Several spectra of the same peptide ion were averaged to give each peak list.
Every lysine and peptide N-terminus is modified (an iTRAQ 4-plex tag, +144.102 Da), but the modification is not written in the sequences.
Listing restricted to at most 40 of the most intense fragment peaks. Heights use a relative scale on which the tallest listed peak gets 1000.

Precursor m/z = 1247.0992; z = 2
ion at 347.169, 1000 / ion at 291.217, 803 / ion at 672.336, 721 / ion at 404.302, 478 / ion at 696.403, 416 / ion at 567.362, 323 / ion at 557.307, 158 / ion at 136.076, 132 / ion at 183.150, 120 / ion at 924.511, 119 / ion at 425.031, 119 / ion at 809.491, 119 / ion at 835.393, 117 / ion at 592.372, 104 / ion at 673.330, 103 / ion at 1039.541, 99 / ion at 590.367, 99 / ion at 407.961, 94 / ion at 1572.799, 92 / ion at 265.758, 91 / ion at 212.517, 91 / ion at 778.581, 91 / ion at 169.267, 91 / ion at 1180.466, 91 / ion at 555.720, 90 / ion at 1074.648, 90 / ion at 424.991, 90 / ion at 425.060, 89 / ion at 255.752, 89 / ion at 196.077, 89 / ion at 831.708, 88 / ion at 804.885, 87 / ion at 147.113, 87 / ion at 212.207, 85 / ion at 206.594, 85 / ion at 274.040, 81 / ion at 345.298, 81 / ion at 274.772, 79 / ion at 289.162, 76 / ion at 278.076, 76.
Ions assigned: imm Y 136.076, y1+ 291.217, b2+ 347.169, y2+ 404.302, b4+ 557.307, y3+ 567.362, b5+ 672.336, b5+ 13C 673.330, y4+ 696.403, y5+ 809.491, b6+ 835.393, y6+ 924.511, y7+ 1039.541
Putative peptide: SDPLDYYNDNIDDIEYLK
ID confidence: high
Alternatives: none in contention
Mods: only the fixed ones
Elemental formula: C106[13C]6H165N23[15N]2O39
Monoisotopic mass: 2492.1839 Da
Share of listed intensity explained: 65%
Bonds covered: 11 of 17
Order not shown by the fragments: S1-D2, P3-L4, Y7-I11

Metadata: Organism of origin: Plasmodium falciparum. MS2 fragmentation method: HCD.